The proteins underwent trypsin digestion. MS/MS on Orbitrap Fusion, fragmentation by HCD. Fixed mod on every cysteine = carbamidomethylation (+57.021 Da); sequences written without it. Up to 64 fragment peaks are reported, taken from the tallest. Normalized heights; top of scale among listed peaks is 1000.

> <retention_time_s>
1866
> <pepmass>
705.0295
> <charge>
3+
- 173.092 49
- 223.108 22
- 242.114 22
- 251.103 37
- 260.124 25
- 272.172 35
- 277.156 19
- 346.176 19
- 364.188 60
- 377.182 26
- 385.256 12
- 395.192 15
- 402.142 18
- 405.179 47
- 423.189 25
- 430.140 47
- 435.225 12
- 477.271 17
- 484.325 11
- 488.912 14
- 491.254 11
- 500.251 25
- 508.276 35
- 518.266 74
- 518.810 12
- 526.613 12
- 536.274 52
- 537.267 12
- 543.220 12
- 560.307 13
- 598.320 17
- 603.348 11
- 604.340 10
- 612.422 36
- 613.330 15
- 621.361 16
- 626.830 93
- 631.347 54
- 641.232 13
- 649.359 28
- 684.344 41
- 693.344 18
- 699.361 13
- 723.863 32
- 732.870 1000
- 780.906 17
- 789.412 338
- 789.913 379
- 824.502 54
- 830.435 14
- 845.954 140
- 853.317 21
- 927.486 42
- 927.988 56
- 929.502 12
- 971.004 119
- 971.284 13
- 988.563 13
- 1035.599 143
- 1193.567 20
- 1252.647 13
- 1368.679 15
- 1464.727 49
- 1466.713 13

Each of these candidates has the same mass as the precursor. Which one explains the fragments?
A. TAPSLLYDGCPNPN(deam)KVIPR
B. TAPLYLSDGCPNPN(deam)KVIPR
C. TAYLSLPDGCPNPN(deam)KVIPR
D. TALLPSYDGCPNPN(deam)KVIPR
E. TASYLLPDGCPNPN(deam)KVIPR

Answer: E
Number of matched b and y ions: 12 for A, 12 for B, 17 for C, 12 for D and 21 for E.

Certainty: fairly high
Fragment annotation: 173.092: b2 | 223.108: SY-CO internal | 242.114: b3-H2O | 251.103: SY internal | 260.124: b3 | 272.172: y2 | 277.156: YL internal | 346.176: SYL-H2O internal | 364.188: SYL internal | 385.256: y3 | 395.192: a4 | 405.179: b4-H2O | 423.189: b4 | 430.140: PDGC internal | 435.225: ASYL internal | 477.271: SYLL internal | 484.325: y4 | 508.276: a5 | 518.266: b5-H2O | 536.274: b5 | 598.320: y10++ | 612.422: y5 | 621.361: a6 | 626.830: y11++ | 631.347: b6-H2O | 649.359: b6 | 684.344: y12++ | 699.361: precursor-NH3+++ | 723.863: y13-H2O++ | 732.870: y13++ | 780.906: y14-NH3++ | 789.412: y14++ | 789.913: y14++ 13C | 824.502: y7 | 845.954: y15++ | 927.486: y16++ | 927.988: y16++ 13C | 971.004: y17++ | 1035.599: y9 | 1252.647: y11 | 1464.727: y13